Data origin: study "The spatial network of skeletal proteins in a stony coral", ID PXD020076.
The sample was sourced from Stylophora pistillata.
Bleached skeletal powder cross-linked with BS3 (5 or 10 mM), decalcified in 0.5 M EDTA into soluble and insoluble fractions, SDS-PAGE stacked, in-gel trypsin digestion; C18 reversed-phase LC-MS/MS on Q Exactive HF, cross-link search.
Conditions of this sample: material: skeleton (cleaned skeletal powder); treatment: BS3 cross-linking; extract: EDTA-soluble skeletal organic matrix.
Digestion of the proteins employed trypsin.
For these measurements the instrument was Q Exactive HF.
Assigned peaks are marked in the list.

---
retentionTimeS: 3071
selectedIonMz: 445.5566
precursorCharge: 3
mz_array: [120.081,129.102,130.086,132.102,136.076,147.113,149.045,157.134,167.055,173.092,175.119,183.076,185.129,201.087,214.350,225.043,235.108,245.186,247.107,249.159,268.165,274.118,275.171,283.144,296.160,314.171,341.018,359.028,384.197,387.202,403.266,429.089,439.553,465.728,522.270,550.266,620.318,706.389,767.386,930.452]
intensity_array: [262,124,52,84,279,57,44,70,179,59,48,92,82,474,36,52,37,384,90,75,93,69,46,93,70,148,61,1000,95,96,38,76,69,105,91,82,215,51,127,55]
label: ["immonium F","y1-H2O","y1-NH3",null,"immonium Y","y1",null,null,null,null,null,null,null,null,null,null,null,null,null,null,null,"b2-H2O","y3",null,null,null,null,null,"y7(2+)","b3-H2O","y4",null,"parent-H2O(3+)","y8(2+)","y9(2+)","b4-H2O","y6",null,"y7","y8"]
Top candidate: QYIYFGC(cam)KGAK - 99%
Modifications: carbamidomethylation on C7 | Chemical formula: C62H91N15O16S | Theoretical neutral mass: 1333.6489 Da | Mass error: -0.7 ppm | Cleavages seen: 7 of 10 | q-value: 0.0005 | Source protein: Contactin-associated protein-like 2 (Cntnap2, A0A2B4SVV2) | Taxon: Stylophora pistillata | Neutral mass: 1333.648 Da | Residues whose order the peaks leave open: Q1-Y2, G6-C7, G9-A10